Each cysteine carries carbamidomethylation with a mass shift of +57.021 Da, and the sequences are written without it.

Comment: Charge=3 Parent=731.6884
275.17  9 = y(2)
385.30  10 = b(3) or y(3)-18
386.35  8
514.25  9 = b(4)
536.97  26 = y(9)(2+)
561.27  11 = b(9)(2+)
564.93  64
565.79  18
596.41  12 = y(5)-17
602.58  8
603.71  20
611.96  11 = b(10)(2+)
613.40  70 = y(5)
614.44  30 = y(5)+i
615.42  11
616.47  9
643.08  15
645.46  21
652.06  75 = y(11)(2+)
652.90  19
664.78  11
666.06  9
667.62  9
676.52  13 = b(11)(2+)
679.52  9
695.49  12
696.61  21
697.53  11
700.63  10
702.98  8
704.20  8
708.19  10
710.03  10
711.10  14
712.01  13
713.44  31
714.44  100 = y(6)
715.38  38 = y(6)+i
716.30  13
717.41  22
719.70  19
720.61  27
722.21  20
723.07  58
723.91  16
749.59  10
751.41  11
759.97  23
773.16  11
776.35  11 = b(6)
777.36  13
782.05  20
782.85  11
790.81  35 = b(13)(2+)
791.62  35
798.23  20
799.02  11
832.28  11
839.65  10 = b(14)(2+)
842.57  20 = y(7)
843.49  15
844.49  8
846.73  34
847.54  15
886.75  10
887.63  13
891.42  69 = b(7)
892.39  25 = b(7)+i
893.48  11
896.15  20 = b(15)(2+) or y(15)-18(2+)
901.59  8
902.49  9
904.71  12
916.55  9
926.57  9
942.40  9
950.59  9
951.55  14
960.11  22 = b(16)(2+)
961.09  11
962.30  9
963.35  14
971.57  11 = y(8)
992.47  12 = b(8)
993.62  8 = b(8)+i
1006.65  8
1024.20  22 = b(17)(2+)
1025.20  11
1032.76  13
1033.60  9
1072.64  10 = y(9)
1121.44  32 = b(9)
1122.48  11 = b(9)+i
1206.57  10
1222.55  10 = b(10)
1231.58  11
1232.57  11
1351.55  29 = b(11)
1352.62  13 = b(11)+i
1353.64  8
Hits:
1. IRDEMMDTETEKTPLQQK (99%)
Chemical formula: C90H153N25O34S2; Calculated monoisotopic mass: 2192.0453 Da; Error: -0.9 ppm; Matched intensity: 43%; Neutral mass: 2192.043 Da; Residues the ladder does not order: I1-E4, L15-Q16

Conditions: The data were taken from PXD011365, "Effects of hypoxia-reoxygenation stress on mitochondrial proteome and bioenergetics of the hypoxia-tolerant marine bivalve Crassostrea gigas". Sample: Magallana gigas. The sample: material: gill mitochondria; extract: phosphoprotein-enriched mitochondrial proteins. The digest was prepared with trypsin. Low-resolution MS/MS; allow 0.5 m/z on fragment masses.